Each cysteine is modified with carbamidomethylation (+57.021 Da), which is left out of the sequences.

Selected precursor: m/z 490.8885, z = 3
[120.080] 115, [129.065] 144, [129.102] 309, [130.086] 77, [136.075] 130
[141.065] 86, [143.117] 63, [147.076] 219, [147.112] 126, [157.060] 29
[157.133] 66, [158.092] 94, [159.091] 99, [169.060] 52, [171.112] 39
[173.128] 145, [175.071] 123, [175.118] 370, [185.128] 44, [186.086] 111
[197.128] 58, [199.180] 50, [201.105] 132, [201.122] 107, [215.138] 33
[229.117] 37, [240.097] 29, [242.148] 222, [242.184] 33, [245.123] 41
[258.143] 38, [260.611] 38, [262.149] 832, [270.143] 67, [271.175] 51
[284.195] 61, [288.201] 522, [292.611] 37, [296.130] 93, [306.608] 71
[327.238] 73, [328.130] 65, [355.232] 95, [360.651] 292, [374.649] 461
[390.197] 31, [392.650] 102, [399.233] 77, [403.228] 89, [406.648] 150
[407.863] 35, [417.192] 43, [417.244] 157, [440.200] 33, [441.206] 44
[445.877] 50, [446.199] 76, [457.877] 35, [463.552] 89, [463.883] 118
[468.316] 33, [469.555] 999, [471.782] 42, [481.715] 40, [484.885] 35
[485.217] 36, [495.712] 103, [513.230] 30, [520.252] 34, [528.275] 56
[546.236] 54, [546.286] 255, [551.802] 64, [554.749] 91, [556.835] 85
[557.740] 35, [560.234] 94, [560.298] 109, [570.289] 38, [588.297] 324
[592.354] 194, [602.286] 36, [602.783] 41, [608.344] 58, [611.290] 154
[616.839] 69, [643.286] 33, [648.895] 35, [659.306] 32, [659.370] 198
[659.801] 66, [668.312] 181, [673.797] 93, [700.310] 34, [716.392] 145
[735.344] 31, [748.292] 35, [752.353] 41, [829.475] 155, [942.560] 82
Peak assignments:
prec-CH4SO³⁺ 469.555
y2 288.201
y1 175.118
y4 546.286
y5 659.370
y11-CH4SO²⁺ 668.312
y3 417.244
y10-CH4SO²⁺ 611.290
b2 186.086
a2 158.092
y3-H2O 399.233
y4-H2O 528.275
b2-NH3 169.060
a3 271.175
prec-NH3³⁺ 485.217
b7-CH4SO 748.292
prec-H2O³⁺ 484.885
y11²⁺ 700.310
y7-H2O²⁺ 440.200
y10²⁺ 643.286
y8²⁺ 513.230
Sequence: ANLM(ox)QAEIEELR with a calcium ion in place of two protons (+37.947 Da); the site is not settled
Match confidence: probable
Other contenders: none close
Protein match: Myosin-4 (Myh4, Q5SX39)
Residues: 1682-1693
Organism: Mus musculus
Neutral mass: 1469.644 Da

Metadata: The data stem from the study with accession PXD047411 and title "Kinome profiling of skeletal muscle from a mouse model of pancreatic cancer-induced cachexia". Organism of origin: Mus musculus. The sample: strain: C57BL/6J; material: quadriceps muscle; extract: multiplexed kinase inhibitor bead enrichment. Digestion of the proteins employed trypsin. MS/MS on Q Exactive HF, fragmentation by HCD.